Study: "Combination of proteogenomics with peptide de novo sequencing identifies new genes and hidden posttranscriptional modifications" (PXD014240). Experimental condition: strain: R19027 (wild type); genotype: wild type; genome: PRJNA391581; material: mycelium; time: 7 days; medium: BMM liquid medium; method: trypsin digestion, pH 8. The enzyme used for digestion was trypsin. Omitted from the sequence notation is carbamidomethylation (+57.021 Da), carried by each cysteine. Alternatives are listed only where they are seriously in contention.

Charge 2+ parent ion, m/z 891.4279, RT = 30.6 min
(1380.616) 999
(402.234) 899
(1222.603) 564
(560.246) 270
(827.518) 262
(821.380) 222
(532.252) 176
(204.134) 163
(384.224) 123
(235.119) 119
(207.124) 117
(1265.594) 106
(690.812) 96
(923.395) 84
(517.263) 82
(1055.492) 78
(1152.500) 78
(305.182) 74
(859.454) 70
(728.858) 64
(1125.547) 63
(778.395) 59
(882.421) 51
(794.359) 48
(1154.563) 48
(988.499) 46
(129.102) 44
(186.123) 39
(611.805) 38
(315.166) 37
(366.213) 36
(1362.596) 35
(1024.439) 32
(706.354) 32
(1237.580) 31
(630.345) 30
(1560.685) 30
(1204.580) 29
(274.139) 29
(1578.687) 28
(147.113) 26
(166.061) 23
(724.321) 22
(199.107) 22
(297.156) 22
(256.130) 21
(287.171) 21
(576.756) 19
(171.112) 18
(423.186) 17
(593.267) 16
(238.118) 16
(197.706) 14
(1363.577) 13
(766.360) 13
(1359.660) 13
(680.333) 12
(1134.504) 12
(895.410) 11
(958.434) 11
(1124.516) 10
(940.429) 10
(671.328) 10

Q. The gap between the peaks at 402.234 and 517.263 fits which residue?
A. The gap comes to 115.029. The residue that fits is aspartate (D), residue mass 115.027.

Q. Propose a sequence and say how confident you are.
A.
  [Gln->pyro-Glu]-QDVPHPHETQLDPTGK, probability 99%

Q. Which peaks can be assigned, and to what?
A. {"129.102": "y1-18", "147.113": "y1", "171.112": "internal PT-28", "186.123": "y2-18", "199.107": "internal PT", "204.134": "y2", "207.124": "internal PH-28", "235.119": "internal PH", "238.118": "internal PTG-18", "256.130": "internal PTG", "287.171": "y3-18", "305.182": "y3", "384.224": "y4-18", "402.234": "y4", "423.186": "b4", "517.263": "y5", "532.252": "a5", "560.246": "b5", "576.756": "b10^2", "593.267": "internal PHETQ", "611.805": "y11^2", "630.345": "y6", "671.328": "y12-18^2", "680.333": "y12^2", "690.812": "b12^2", "706.354": "internal PHETQL", "728.858": "y13^2", "766.360": "a7", "778.395": "y14^2", "794.359": "b7", "859.454": "y8", "882.421": "prec-18^2", "895.410": "a8", "923.395": "b8", "988.499": "y9", "1024.439": "b9", "1124.516": "a10", "1125.547": "y10", "1134.504": "b10-18", "1152.500": "b10", "1204.580": "y11-18", "1222.603": "y11", "1265.594": "b11", "1359.660": "y12", "1362.596": "b12-18", "1363.577": "b12-17", "1380.616": "b12", "1560.685": "b14-18"}

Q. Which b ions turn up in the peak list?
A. b4, b5, b7, b8, b9, b10, b11 and b12.

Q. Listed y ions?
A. y1, y2, y3, y4, y5, y6, y8, y9, y10, y11, y12, y13 and y14.

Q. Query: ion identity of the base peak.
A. m/z 1380.616 is identified as b12, representing the first 12 residues (QDVPHPHETQLD), charge 1+.